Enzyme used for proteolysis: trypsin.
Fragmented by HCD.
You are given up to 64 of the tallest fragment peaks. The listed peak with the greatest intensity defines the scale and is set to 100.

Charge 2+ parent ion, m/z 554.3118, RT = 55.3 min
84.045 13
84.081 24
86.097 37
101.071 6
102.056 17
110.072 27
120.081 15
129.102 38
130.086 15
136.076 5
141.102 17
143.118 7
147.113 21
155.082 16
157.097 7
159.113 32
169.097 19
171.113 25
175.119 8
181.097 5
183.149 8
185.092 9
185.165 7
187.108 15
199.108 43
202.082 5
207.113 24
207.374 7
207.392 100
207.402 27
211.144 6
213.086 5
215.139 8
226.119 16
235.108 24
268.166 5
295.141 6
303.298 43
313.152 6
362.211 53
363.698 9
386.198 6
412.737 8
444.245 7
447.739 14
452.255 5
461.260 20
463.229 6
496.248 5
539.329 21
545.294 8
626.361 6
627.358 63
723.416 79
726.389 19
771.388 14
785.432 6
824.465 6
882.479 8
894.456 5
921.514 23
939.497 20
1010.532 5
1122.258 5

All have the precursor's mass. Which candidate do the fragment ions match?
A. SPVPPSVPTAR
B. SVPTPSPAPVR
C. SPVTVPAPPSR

Candidate B.

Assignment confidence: 0.99
Fragment annotation:
mz,ion
723.416,y7
362.211,y7(2+)
159.113,a2
921.514,y9
539.329,y5
461.260,y9(2+)
169.097,b2-18
187.108,b2
412.737,y8(2+)
175.119,y1
626.361,y6
824.465,y8
452.255,y9-18(2+)
268.166,internal-APV